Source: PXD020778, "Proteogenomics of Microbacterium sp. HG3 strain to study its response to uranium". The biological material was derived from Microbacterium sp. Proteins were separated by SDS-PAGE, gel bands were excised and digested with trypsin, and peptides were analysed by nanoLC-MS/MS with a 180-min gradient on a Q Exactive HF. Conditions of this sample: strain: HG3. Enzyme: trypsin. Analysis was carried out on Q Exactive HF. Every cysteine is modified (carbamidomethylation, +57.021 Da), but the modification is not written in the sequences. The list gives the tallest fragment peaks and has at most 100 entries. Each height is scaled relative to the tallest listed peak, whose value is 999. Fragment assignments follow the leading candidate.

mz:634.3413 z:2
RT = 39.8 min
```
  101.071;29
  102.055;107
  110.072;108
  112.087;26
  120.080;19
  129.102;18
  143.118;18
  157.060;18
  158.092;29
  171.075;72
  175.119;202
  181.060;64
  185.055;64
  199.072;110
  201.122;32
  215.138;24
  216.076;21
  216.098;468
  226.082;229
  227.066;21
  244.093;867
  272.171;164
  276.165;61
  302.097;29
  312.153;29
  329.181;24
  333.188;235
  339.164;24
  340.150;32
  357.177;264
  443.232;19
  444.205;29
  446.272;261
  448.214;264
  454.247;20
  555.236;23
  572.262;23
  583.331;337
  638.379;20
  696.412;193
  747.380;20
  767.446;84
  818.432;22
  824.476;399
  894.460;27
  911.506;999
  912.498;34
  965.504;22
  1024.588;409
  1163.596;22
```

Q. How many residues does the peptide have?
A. It has 12 residues.

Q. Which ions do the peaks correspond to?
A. 102.055 immonium E | 110.072 immonium H | 112.087 immonium R-NH3 | 158.092 y1-NH3 | 175.119 y1 | 201.122 int(LS) | 215.138 int(LT) | 216.098 a2 | 226.082 b2-H2O | 227.066 b2-NH3 | 244.093 b2 | 276.165 y2 | 329.181 a3 | 339.164 b3-H2O | 340.150 b3-NH3 | 357.177 b3 | 444.205 b4 | 446.272 y4 | 555.236 b6-NH3 | 572.262 b6 | 583.331 y5 | 696.412 y6 | 767.446 y7 | 824.476 y8 | 911.506 y9 | 1024.588 y10

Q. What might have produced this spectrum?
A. NELSGALHGLTR
Match probability: 99%
Alternative assignments: none in contention

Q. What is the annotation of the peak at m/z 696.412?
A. m/z 696.412 represents y6, namely the last 6 residues (LHGLTR), charge 1+.

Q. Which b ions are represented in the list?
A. b2, b3, b4 and b6.

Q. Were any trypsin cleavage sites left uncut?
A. Missed cleavages: none.